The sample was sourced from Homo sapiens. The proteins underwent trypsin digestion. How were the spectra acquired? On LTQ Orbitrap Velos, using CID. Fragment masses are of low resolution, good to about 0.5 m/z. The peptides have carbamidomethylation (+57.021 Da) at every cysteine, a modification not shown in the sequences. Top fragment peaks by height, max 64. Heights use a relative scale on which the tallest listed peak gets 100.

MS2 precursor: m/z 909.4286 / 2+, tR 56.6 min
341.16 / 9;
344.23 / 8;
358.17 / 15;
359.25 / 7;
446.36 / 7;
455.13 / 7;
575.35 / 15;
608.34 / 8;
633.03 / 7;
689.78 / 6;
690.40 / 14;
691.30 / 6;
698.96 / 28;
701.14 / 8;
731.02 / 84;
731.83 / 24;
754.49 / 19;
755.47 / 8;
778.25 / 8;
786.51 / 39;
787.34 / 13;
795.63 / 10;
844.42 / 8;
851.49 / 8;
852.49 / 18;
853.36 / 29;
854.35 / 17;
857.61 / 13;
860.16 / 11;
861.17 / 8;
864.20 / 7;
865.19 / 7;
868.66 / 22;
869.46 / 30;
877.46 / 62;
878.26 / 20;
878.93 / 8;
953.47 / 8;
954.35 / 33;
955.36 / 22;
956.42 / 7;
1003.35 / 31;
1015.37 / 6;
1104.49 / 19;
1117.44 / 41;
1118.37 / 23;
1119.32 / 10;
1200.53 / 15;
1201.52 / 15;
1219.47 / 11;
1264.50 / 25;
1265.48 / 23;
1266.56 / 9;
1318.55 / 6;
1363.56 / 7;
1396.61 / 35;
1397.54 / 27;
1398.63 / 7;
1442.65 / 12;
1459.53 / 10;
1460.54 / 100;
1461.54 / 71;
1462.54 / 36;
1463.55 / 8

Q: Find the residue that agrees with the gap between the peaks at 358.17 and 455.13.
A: Delta = 96.96; match: proline (P) (residue mass 97.05).

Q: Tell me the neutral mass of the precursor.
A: Neutral mass = 2 × (m/z − 1.00728) = 1816.843 Da.

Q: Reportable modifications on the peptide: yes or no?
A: Yes: oxidation on M6, a SILAC label on K13 and a SILAC label on K14.

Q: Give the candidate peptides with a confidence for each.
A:
- NNEPVM(+15.99)YTYDEYK(+4.03)K(+4.03)	confident

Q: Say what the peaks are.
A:
446.36,y3
575.35,y4
690.40,y5
853.36,y6
954.35,y7
1117.44,y8
1264.50,y9
1363.56,y10
1460.54,y11
731.02,y11²⁺
852.49,y13²⁺
358.17,b3
455.13,b4
701.14,b6
864.20,b7
1442.65,y11-H2O
786.51,y12-H2O²⁺
691.30,y5 13C
854.35,y6 13C
955.36,y7 13C
1118.37,y8 13C
1265.48,y9 13C
1461.54,y11 13C